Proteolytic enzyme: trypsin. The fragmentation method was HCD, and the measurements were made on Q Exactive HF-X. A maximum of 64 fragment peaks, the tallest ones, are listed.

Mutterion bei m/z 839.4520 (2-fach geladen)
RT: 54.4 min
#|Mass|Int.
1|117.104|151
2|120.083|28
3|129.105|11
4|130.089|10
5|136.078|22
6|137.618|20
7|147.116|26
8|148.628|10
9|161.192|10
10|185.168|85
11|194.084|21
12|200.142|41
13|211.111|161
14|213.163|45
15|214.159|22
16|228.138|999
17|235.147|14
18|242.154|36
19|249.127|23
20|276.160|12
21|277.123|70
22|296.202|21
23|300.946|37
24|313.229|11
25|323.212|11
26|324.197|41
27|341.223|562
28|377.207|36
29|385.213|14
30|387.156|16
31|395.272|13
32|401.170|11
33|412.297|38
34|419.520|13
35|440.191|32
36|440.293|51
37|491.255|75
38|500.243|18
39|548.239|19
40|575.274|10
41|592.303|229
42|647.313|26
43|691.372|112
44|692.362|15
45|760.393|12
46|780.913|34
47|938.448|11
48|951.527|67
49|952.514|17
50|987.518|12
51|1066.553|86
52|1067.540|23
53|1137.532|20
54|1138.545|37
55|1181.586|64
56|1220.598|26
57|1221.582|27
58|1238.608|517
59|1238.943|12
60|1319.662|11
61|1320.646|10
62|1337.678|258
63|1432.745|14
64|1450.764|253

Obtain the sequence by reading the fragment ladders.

For precursor m/z 839.4520 and charge 2+: neutral mass 1676.889 Da.

y series from the C-terminal end, starting value H2O + H+ (19.018):
y1 147.116: +128.098 = K
y2 276.160: +129.044 = E
y3 377.207: +101.047 = T
y4 491.255: +114.048 = N
y5 592.303: +101.048 = T
y6 691.372: +99.069 = V
y8 951.527: +260.155 = possibly F + L/I
y9 1066.553: +115.026 = D
y10 1181.586: +115.033 = D
y11 1238.608: +57.022 = G
y12 1337.678: +99.070 = V
y13 1450.764: +113.086 = L/I
The whole peptide (MH+) lies 227.13 above the last y ion, matching possibly A + R, or L/I + N, or Q + V

b series, read from the N-terminus, starting from a proton (1.007):
b2 228.138: +227.131 = possibly A + R, or L/I + N, or Q + V
b3 341.223: +113.085 = L/I
b4 440.293: +99.070 = V

Reading, N- to C-terminus: [227.131 Da]LVGDD[260.155 Da]VTNTEK (unresolved stretches are given as masses). L = Leu or Ile.

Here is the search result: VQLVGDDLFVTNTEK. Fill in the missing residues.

227.131 Da is VQ, whose residues add up to 227.127.
260.155 Da is LF, whose residues add up to 260.152.
The peptide's calculated mass is 1676.862 Da.

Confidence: secure, 99%
Fragment ions:
- F immonium, 120.083
- y1-H2O, 129.105
- y1-NH3, 130.089
- y1, 147.116
- internal LV-CO, 185.168
- a2, 200.142
- b2-NH3, 211.111
- internal LV, 213.163
- internal QL-CO, 214.159
- b2, 228.138
- internal QL, 242.154
- y2, 276.160
- a3, 313.229
- b3-H2O, 323.212
- b3-NH3, 324.197
- b3, 341.223
- y3, 377.207
- internal LVGD, 385.213
- internal VGDD, 387.156
- internal GDDL, 401.170
- a4, 412.297
- b4, 440.293
- y4, 491.255
- y5-NH3, 575.274
- y5, 592.303
- y6, 691.372
- y14-H2O 2+, 780.913
- y8, 951.527
- y9, 1066.553
- y10, 1181.586
- y11-H2O, 1220.598
- y11-NH3, 1221.582
- y11, 1238.608
- y12-H2O, 1319.662
- y12-NH3, 1320.646
- y12, 1337.678
- y13-H2O, 1432.745
- y13, 1450.764